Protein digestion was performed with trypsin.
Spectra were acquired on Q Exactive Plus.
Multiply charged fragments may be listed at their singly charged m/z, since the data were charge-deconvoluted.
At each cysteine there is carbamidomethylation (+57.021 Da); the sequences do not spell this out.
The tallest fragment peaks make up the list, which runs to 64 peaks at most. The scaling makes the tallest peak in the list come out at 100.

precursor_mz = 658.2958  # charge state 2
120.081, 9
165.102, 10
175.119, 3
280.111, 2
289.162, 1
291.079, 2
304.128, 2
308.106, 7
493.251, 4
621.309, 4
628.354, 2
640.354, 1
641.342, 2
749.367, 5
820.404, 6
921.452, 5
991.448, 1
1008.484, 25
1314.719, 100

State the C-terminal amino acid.
R, that is, arginine.

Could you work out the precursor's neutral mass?
1314.577 Da, the result of (m/z minus 1.00728) times 2.

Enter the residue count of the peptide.
It contains 11 residues.

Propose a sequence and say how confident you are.
FCSTAQQGFNR
Estimated confidence: 0.99
Alternatives: none

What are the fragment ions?
y1 175.119, y2 289.162, y4 493.251, y5 621.309, y6 749.367, y7 820.404, y8 921.452, y9 1008.484, b2 308.106, y9-17 991.448, a2 280.111, imm(F) 120.081

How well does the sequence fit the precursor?
theoretical_mz=658.2960; error=-0.4 ppm.